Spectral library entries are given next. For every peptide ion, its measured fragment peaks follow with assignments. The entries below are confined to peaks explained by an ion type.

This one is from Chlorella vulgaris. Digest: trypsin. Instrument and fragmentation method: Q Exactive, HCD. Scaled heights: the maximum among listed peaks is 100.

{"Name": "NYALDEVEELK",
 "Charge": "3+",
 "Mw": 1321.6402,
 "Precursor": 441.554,
 "peak_list": [[102.055, 59, "imm(E)"], [129.102, 100, "y1-H2O"], [130.086, 44, "y1-NH3"], [136.076, 44, "imm(Y)"], [147.113, 74, "y1"], [157.133, 19, "AL-CO internal"], [185.128, 8, "AL internal"], [201.124, 18, "LD-CO internal"], [229.117, 20, "LD internal"], [231.097, 8, "EE-CO internal"], [241.082, 12, "EE-H2O internal"], [242.186, 8, "y2-H2O"], [245.076, 9, "DE internal"], [250.118, 43, "a2"], [259.091, 27, "EE internal"], [260.197, 56, "y2"], [261.087, 12, "b2-NH3"], [278.114, 52, "b2"], [300.156, 5, "ALD internal"], [349.150, 44, "b3"], [358.160, 14, "LDE internal"], [371.228, 18, "y3-H2O"], [389.240, 11, "y3"], [500.270, 39, "y4-H2O"], [518.282, 70, "y4"], [617.351, 21, "y5"], [861.414, 8, "y7"]]}
Match confidence: 99%